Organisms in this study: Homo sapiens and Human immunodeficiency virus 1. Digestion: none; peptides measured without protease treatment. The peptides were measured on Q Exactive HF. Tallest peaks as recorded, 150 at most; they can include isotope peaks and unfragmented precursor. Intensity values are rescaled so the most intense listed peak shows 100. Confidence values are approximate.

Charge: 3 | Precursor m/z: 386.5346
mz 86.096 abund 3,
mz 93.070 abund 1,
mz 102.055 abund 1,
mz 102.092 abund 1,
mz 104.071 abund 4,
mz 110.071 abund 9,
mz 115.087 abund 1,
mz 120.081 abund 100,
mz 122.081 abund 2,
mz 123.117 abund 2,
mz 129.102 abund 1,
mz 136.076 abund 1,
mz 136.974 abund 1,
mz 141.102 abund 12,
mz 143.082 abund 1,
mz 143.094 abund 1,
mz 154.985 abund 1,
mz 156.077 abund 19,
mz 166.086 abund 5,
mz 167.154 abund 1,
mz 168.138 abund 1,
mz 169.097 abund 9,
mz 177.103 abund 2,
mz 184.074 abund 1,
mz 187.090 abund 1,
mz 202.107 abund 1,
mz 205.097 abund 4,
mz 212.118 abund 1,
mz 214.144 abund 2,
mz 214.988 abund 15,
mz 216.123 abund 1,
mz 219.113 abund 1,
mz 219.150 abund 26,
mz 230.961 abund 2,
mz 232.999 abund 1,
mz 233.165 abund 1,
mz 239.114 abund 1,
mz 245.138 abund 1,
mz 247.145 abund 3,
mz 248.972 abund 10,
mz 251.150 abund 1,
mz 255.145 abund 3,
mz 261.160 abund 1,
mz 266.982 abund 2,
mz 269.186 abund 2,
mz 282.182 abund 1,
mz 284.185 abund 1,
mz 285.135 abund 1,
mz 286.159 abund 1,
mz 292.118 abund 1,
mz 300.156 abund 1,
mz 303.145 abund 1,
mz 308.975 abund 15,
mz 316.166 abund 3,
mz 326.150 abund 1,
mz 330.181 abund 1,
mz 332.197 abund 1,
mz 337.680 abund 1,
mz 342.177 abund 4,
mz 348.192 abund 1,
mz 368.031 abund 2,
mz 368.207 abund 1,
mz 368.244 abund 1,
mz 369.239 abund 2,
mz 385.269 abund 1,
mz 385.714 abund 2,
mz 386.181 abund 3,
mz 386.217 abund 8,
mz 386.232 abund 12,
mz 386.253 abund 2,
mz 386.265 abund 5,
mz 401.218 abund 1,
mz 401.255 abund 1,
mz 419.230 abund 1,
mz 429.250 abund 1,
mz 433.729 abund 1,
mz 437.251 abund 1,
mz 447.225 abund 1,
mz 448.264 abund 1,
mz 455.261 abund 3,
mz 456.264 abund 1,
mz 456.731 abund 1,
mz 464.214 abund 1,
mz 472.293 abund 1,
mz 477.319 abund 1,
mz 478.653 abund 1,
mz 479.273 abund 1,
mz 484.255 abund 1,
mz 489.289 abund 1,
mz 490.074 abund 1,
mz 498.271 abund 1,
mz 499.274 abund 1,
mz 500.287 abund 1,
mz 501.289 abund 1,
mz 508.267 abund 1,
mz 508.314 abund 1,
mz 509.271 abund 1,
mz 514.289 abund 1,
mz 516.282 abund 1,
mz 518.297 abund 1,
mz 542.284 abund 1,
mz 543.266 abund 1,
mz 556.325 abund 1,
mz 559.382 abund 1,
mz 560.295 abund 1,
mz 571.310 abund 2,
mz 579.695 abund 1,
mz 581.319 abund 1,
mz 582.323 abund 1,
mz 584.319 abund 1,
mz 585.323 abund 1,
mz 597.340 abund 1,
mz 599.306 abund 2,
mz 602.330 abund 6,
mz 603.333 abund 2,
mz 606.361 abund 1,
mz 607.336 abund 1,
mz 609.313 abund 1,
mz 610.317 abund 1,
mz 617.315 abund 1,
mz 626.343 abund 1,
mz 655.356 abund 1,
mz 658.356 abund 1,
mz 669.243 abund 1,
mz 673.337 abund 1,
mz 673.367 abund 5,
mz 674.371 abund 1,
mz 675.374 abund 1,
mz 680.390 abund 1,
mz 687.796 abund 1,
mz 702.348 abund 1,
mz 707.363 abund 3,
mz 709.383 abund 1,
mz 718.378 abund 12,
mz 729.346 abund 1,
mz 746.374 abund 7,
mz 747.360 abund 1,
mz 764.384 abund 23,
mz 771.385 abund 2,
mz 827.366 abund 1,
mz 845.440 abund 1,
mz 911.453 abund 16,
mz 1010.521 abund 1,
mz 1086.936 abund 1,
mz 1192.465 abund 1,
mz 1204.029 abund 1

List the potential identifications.
FVFGFRTHF
Est. probability: 0.99

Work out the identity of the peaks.
y_1 = 166.086 | y_2 = 303.145 | y_4 = 560.295 | y_5 = 707.363 | y_6 = 764.384 | y_7 = 911.453 | y_8 = 1010.521 | b_2 = 247.145 | y_2-H2O = 285.135 | y_3-H2O = 386.181 | y_4-H2O = 542.284 | y_4-NH3 = 543.266 | y_6-H2O = 746.374 | y_6-NH3 = 747.360 | y_7-H2O²⁺ = 447.225 | a_2 = 219.150 | internal FG-CO = 177.103 | internal FG = 205.097 | internal TH = 239.114 | internal FGFR = 508.267 | immonium H = 110.071 | immonium F = 120.081 | internal FGFR iso1 = 509.271

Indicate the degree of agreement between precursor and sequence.
Since the calculated m/z is 386.5345, the error works out to +0.1 ppm.

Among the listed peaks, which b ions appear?
b2.